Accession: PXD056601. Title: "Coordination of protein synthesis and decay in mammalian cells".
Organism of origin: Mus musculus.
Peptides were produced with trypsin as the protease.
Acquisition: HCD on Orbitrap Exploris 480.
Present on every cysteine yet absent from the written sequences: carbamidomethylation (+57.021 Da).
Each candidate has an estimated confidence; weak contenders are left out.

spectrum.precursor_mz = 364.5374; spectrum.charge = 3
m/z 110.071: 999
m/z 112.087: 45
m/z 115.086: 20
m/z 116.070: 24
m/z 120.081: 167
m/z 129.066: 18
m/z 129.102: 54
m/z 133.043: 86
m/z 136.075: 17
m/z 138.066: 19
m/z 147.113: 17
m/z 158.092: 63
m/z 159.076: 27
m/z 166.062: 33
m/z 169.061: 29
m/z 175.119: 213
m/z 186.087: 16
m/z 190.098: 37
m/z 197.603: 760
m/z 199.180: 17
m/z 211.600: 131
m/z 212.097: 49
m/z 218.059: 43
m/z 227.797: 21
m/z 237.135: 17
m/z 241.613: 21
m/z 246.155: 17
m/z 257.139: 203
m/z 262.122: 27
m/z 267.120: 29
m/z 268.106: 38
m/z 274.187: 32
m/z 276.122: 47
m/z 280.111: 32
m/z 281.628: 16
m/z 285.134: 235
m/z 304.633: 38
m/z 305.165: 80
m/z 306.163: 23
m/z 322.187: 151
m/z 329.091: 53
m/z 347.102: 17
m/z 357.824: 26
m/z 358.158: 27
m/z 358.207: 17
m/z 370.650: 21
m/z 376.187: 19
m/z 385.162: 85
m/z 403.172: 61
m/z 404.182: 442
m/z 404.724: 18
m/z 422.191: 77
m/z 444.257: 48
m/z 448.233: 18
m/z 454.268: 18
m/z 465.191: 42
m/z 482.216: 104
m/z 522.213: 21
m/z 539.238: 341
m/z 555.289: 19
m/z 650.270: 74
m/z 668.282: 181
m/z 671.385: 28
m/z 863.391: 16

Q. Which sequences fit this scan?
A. SPVHVQPTAR - high

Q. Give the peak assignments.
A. H immonium 110.071; R-NH3 immonium 112.087; y1-NH3 158.092; y1 175.119; y2 246.155; y7 2+ 404.724; y4 444.257; y5-NH3 555.289; y6 671.385
Apparently also in the isolation window: HFHEGCFR, charge 3, m/z 363.83; its peaks: b2 285.134; y2 322.187; b3 422.191; y3 482.216; y4 539.238; y5 668.282